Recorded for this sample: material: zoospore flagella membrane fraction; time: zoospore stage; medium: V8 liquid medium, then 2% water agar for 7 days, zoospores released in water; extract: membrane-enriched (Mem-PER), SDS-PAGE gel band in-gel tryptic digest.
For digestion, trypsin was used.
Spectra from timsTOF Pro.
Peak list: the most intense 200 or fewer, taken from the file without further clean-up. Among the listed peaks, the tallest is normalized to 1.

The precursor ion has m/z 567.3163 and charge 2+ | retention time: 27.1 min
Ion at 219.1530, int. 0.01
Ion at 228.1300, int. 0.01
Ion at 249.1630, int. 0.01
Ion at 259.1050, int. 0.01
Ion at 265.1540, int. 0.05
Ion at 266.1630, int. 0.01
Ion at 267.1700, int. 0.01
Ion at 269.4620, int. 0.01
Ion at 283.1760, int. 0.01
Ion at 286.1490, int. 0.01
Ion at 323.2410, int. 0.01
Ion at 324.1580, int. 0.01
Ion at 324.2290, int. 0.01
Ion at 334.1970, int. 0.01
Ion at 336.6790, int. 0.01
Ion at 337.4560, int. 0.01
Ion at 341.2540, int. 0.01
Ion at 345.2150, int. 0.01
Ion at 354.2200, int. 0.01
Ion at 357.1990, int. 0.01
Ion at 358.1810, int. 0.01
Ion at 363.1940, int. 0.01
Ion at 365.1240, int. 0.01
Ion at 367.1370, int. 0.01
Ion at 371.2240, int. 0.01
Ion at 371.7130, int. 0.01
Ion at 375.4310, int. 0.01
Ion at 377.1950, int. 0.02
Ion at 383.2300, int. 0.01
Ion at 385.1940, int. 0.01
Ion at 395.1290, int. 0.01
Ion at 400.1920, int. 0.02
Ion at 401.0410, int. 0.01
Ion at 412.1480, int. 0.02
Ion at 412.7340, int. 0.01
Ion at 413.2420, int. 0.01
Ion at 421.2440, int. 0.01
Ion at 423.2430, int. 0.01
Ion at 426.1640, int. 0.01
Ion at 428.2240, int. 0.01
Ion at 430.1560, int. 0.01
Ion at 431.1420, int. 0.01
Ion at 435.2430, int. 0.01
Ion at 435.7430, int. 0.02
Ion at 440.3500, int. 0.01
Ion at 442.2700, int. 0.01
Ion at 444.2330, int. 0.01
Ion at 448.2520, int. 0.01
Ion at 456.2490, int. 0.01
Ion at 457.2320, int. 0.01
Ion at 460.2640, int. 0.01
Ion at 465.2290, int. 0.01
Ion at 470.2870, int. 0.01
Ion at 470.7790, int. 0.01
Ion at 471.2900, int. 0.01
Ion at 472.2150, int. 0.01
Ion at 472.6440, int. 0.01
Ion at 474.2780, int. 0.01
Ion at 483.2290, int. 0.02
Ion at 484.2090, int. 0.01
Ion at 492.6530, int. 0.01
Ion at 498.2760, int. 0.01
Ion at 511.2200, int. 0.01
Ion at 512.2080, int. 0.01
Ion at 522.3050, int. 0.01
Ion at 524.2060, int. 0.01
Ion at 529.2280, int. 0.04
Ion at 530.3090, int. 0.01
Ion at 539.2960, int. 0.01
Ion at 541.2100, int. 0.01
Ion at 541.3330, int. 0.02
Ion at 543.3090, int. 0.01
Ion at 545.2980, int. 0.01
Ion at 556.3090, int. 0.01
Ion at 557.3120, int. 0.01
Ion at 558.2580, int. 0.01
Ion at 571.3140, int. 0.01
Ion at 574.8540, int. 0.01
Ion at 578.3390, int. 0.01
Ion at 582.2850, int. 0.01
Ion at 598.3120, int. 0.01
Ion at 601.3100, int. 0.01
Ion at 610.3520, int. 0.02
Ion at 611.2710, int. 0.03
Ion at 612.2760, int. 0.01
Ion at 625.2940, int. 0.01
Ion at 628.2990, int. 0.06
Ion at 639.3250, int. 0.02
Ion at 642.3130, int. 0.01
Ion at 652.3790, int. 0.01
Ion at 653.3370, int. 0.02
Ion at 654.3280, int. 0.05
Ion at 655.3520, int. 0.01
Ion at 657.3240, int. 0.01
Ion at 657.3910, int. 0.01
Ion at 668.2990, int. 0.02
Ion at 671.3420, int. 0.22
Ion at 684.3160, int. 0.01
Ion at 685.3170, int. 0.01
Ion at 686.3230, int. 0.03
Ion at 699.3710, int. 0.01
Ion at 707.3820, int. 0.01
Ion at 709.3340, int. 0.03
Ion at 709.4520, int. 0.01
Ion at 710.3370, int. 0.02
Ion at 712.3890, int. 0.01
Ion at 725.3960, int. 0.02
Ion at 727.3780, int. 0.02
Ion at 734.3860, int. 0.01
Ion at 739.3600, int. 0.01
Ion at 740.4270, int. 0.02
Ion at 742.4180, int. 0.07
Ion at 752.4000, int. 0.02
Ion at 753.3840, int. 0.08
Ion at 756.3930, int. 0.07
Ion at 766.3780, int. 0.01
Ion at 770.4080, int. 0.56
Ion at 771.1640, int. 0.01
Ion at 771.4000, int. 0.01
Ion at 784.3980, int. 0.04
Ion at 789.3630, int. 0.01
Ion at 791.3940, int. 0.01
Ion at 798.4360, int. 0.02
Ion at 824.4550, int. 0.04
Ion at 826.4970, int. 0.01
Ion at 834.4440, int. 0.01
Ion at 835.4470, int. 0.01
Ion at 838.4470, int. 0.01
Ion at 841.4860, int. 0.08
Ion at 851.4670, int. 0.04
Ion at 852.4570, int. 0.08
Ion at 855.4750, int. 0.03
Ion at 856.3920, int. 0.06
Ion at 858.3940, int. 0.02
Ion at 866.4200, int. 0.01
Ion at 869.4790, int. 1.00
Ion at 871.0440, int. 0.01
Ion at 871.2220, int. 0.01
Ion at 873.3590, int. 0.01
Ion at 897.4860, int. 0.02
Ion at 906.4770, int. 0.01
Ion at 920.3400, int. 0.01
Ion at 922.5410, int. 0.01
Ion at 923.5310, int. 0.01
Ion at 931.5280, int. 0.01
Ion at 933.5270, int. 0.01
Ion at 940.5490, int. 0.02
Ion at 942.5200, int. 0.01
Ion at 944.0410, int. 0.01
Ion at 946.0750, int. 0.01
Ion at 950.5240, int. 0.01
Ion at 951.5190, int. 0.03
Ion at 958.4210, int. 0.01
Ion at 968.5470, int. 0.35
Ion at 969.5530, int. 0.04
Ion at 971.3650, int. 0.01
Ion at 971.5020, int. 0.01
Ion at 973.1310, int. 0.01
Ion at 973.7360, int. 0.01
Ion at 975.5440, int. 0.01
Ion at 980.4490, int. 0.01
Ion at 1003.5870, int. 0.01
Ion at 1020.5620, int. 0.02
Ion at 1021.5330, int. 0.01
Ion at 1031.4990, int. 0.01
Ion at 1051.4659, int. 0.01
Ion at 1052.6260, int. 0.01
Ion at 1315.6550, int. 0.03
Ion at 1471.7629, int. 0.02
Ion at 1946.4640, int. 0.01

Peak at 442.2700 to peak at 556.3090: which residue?
The separation is 114.0390, consistent with asparagine (N) at residue mass 114.0429.

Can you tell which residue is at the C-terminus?
Phenylalanine [F].

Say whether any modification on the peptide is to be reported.
No, there is none to report.

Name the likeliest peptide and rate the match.
IKEANDVVVF
Posterior probability: 0.99
Alternatives: none

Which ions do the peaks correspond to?
y2+ at 265.1540, b3+ at 371.2240, b7-NH3++ at 377.1950, DVVV internal at 413.2420, EAND internal at 430.1560, b8++ at 435.2430, b4+ at 442.2700, b5-NH3+ at 539.2960, b5+ at 556.3090, b5+ iso1 at 557.3120, b6-H2O+ at 653.3370, b6+ at 671.3420, a7+ at 742.4180, b7-H2O+ at 752.4000, b7-NH3+ at 753.3840, b7+ at 770.4080, a8+ at 841.4860, b8-H2O+ at 851.4670, b8-NH3+ at 852.4570, b8+ at 869.4790, a9+ at 940.5490, b9-H2O+ at 950.5240, b9-NH3+ at 951.5190, b9+ at 968.5470, b9+ iso1 at 969.5530

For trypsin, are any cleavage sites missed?
Yes, 1; the enzyme did not cut after K2.

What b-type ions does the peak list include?
b3, b4, b5, b6, b7, b8 and b9.

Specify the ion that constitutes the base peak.
m/z 869.4790 is labelled b8+, which refers to the first 8 residues (IKEANDVV), charge 1+.

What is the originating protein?
Protein disulfide-isomerase (L914_20167, W2MA48), residues 154 to 163 (not unique: other genes encoding it, 2).